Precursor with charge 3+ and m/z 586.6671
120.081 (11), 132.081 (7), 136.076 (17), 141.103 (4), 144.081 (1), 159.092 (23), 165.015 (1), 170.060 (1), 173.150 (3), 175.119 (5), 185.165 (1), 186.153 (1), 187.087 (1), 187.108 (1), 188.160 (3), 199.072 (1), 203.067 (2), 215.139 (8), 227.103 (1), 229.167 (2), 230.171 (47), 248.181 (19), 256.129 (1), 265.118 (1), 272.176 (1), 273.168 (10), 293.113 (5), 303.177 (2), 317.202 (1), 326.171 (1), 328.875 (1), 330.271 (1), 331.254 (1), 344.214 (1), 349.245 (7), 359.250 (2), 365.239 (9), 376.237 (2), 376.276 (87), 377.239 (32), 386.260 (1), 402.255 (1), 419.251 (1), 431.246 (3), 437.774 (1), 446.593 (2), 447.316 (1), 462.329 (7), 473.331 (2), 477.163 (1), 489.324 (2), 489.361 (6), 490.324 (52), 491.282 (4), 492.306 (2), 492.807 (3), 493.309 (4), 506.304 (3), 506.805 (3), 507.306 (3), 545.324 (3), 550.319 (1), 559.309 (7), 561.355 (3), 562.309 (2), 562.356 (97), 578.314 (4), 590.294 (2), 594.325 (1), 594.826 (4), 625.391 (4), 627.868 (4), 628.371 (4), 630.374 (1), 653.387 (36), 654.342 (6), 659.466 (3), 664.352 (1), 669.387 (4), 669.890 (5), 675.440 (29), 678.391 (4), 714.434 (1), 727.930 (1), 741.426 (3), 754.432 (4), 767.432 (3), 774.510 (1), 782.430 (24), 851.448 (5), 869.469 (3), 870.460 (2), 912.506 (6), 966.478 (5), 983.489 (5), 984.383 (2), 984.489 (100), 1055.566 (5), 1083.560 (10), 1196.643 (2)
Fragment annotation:
376.276,y(1)
562.356,y(2)
675.440,y(3)
774.510,y(4)
377.239,b(1)
490.324,b(2)
653.387,b(3)
782.430,b(4)
869.469,b(5)
984.489,b(6)
1083.560,b(7)
1196.643,b(8)
359.250,y(1)-NH3
545.324,y(2)-NH3
273.168,y(2)-NH3²⁺
851.448,b(5)-H2O
966.478,b(6)-H2O
349.245,a(1)
462.329,a(2)
625.391,a(3)
754.432,a(4)
1055.566,a(7)
203.067,internal-SD
265.118,internal-YE-CO
293.113,internal-YE
120.081,F immonium
136.076,Y immonium
159.092,W immonium
230.171,cleaved tag
Peptide call: (+229.16)-FIYESDVLWK(+229.16)
Assignment confidence: 99%
Also possible: none
PTMs: a TMT 6/10/11-plex tag on the N-terminus and a TMT 6/10/11-plex tag on K10
Error: -0.6 ppm
Matched intensity: 75%
Bond coverage: 9 of 9
Protein: Nicotinamide/nicotinic acid mononucleotide adenylyltransferase 1 (NMNAT1, Q9HAN9)
Residues: 196-205
Neutral mass: 1756.979 Da

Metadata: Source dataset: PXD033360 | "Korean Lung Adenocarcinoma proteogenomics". The sample comes from Homo sapiens. The sample: material: lung tissue; clinical group: never-smoker lung adenocarcinoma without EGFR or ALK alteration; extract: tryptic peptides, high-pH reversed-phase fraction, global proteome; fraction: 13. Proteolysis: trypsin. Mass spectrometer Q Exactive, fragmentation HCD.